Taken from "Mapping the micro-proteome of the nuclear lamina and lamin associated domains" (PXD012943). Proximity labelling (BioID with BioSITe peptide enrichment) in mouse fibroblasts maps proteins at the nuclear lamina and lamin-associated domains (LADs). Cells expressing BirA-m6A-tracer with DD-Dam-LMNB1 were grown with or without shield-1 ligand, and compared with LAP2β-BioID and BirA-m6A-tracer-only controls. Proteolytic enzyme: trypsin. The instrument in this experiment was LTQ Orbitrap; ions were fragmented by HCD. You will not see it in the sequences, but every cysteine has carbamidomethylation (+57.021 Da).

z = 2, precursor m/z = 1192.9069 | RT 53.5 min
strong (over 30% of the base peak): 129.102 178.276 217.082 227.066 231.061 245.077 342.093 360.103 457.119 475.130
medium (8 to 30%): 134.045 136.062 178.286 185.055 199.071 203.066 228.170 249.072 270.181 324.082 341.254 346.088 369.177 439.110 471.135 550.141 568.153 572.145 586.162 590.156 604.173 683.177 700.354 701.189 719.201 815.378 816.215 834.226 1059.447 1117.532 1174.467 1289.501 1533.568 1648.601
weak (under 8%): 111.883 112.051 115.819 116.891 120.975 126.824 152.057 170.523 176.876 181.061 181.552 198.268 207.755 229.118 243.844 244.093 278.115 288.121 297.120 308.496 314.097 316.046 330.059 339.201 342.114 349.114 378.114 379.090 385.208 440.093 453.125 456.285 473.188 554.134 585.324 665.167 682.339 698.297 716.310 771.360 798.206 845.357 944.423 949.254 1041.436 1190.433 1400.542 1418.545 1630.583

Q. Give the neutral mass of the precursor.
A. The expression (m/z − 1.00728) × 2 evaluates to 2383.799 Da.

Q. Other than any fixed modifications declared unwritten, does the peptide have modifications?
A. No, none to report.

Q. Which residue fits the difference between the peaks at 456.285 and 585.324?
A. The residue matching the gap of 129.039 is glutamate (E), residue mass 129.043.

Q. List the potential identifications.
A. VKLDEDDEDDDEDDEDDEDD
Match probability: 99%
Other possibilities: -

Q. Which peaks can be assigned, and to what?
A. y1 = 134.05; b2 = 228.17; y2-H2O = 231.06; y2 = 249.07; b3 = 341.25; int(DDD) = 346.09; y3-H2O = 360.10; y3 = 378.11; b4 = 456.29; int(LDED) = 473.19; y4-H2O = 475.13; b5 = 585.32; y5-H2O = 590.16; b6-H2O = 682.34; b6 = 700.35; y6-H2O = 719.20; b7 = 815.38; y7-H2O = 834.23; b8 = 944.42; y8-H2O = 949.25; b9-H2O = 1041.44; b9 = 1059.45; b10 = 1174.47; b11 = 1289.50; b12-H2O = 1400.54; b12 = 1418.55; b13 = 1533.57; b14-H2O = 1630.58; b14 = 1648.60

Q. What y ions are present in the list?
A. y1, y2 and y3.

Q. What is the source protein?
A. Nucleophosmin (Npm1, Q61937), residues 156 to 175.

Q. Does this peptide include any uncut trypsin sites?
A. 1; cleavage was missed after K2.

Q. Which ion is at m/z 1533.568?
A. For m/z 1533.568, the assignment is b13: the first 13 residues (VKLDEDDEDDDED), charge 1+.